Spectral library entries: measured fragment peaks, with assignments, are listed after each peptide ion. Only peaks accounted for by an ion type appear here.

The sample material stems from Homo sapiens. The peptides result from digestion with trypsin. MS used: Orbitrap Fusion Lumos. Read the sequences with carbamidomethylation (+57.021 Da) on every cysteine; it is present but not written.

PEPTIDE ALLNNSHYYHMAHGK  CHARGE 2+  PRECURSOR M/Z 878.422
- 157.133;615 "a2"
- 181.108;111 "int AH-CO"
- 185.127;574 "b2"
- 186.123;92 "y2-H2O"
- 195.086;298 "int HG"
- 204.133;438 "y2"
- 209.102;204 "int AH"
- 228.132;152 "int LN"
- 298.211;140 "b3"
- 323.181;118 "y3-H2O"
- 340.141;153 "int HMA"
- 341.191;999 "y3"
- 412.230;456 "y4"
- 464.190;97 "int HYY"
- 543.269;349 "y5"
- 607.289;201 "b10²⁺"
- 672.803;127 "b11²⁺"
- 680.328;498 "y6"
- 729.816;246 "y12²⁺"
- 750.384;162 "b7"
- 777.359;150 "y13-H2O²⁺"
- 786.357;401 "y13²⁺"
- 805.362;114 "b14²⁺"
- 842.900;124 "y14²⁺"
- 843.389;552 "y7"
- 869.416;374 "precursor-H2O²⁺"
- 869.910;769 "precursor-NH3²⁺"
- 885.455;118 "a8"
- 913.446;314 "b8"
- 1006.449;492 "y8"
- 1076.508;358 "b9"
- 1143.498;384 "y9"
- 1213.559;357 "b10"
- 1230.539;314 "y10"
- 1327.559;133 "y11-NH3"
- 1344.595;657 "b11"
- 1398.612;109 "b12-NH3"
- 1415.651;507 "b12"
- 1441.582;152 "y12-NH3"
- 1458.628;352 "y12"
Conf.: 99%

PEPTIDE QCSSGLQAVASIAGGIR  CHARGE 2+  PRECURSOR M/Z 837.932
- 175.118;124 "y1"
- 242.149;25 "int LQ"
- 261.099;40 "a2"
- 271.085;101 "b2-H2O"
- 272.069;156 "b2-NH3"
- 288.201;25 "y2"
- 289.096;235 "b2"
- 299.171;31 "int GLQ"
- 345.224;52 "y3"
- 358.116;52 "b3-H2O"
- 359.102;131 "b3-NH3"
- 376.127;80 "b3"
- 385.219;27 "y4-NH3"
- 402.245;153 "y4"
- 445.150;59 "b4-H2O"
- 446.133;34 "b4-NH3"
- 456.257;44 "y5-NH3"
- 463.156;22 "b4"
- 473.282;251 "y5"
- 502.171;55 "b5-H2O"
- 503.156;235 "b5-NH3"
- 520.182;38 "b5"
- 586.367;123 "y6"
- 605.271;36 "a6"
- 615.256;70 "b6-H2O"
- 616.241;157 "b6-NH3"
- 633.267;83 "b6"
- 673.398;385 "y7"
- 743.312;62 "b7-H2O"
- 744.303;64 "b7-NH3"
- 744.436;922 "y8"
- 814.353;52 "b8-H2O"
- 815.334;239 "b8-NH3"
- 828.927;983 "precursor-H2O²⁺"
- 832.360;32 "b8"
- 843.504;685 "y9"
- 913.415;31 "b9-H2O"
- 914.542;999 "y10"
- 931.433;32 "b9"
- 1024.587;46 "y11-H2O"
- 1025.573;161 "y11-NH3"
- 1042.599;965 "y11"
- 1071.487;33 "b11-H2O"
- 1155.684;230 "y12"
- 1212.702;383 "y13"
- 1282.710;32 "y14-NH3"
- 1299.736;318 "y14"
- 1368.755;25 "y15-H2O"
- 1386.767;655 "y15"
- 1546.803;42 "y16"
Conf.: 99%

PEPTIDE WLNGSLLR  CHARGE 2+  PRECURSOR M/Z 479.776
- 159.092;428 "immonium W"
- 173.129;17 "int SL-CO"
- 175.119;144 "y1"
- 183.113;15 "int SL-H2O"
- 199.181;24 "int LL-CO"
- 201.123;33 "int SL"
- 227.176;21 "int LL"
- 271.178;31 "y2-NH3"
- 272.176;471 "a2"
- 288.203;51 "y2"
- 300.171;65 "b2"
- 401.287;69 "y3"
- 414.213;20 "b3"
- 471.265;44 "precursor-NH3²⁺"
- 488.321;43 "y4"
- 545.341;214 "y5"
- 641.372;35 "y6-H2O"
- 642.360;83 "y6-NH3"
- 659.384;999 "y6"
- 755.440;48 "y7-NH3"
- 772.468;422 "y7"
Conf.: 99%